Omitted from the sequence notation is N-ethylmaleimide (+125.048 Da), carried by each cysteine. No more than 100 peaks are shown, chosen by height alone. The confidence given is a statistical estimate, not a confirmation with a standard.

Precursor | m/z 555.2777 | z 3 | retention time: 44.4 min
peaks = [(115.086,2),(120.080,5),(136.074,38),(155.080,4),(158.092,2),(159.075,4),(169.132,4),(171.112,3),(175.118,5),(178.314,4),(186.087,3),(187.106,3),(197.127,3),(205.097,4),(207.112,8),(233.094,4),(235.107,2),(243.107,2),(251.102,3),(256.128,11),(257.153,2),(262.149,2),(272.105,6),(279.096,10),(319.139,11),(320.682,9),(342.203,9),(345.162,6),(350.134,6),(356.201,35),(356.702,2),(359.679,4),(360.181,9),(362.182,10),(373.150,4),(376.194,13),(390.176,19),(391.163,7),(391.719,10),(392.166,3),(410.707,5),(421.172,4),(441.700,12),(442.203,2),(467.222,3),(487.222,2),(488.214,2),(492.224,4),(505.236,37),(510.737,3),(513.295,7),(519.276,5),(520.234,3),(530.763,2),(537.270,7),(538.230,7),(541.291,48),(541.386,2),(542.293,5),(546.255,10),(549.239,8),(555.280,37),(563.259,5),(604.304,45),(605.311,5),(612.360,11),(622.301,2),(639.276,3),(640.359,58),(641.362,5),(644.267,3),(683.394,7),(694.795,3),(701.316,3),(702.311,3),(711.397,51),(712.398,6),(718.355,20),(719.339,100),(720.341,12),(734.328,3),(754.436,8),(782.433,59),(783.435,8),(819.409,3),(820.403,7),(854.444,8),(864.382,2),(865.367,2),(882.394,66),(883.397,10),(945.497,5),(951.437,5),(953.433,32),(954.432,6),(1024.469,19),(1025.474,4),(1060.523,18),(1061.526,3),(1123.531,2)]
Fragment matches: 175.118 is y1 +R, 262.149 is y2 +S, 376.194 is y3 +N, 505.236 is y4 +E, 604.304 is y5 +V, 882.394 is y7 +YD, 441.700 is y7^2, 953.433 is y8 +A, 1024.469 is y9 +A, 1123.531 is y10 +V, 541.291 is b5, 640.359 is b6 +V, 320.682 is b6^2, 711.397 is b7 +A, 356.201 is b7^2, 782.433 is b8 +A, 391.719 is b8^2, 945.497 is b9 +Y, 1060.523 is b10 +D, 530.763 is b10^2, 158.092 is y1-NH3, 487.222 is y4-H2O, 488.214 is y4-NH3, 701.316 is y6-H2O, 864.382 is y7-H2O, 865.367 is y7-NH3, 513.295 is a5, 612.360 is a6, 754.436 is a8, 555.280 is parent^3, 155.080 is GP internal, 169.132 is PV-CO internal, 171.112 is VA internal, 197.127 is PV internal, 207.112 is AY-CO internal, 235.107 is AY internal, 251.102 is YD-CO internal, 279.096 is YD internal, 350.134 is AYD internal, 421.172 is AAYD internal, 136.074 is imm(Y), 356.702 is b7^2+i, 442.203 is y7^2+i, 542.293 is b5+i, 605.311 is y5+i, 641.362 is b6+i, 712.398 is b7+i, 783.435 is b8+i, 883.397 is y7+i, 954.432 is y8+i, 1025.474 is y9+i, 1061.526 is b10+i
Proposed peptide: RMGPVVAAYDVENSR (confidence 99%)
Mods: none
Elemental formula: C70H114N22O23S
Calculated monoisotopic mass: 1662.8148 Da
Mass error: -2.1 ppm
Bond coverage: 10 of 14
Residues whose order the peaks leave open: R1-V5

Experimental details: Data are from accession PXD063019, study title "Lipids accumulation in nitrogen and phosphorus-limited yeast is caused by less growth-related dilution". Species listed for the study: Yarrowia lipolytica and Rhodotorula toruloides. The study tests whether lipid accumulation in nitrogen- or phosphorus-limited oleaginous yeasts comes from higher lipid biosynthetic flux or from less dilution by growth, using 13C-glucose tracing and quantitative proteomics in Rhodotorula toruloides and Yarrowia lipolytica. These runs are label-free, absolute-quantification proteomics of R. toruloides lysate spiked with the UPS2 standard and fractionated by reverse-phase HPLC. The sample: strain: IFO0880; material: cells; method: label-free data-dependent acquisition, Orbitrap Fusion Lumos. Enzymatic digestion was performed using trypsin. The fragmentation method was HCD.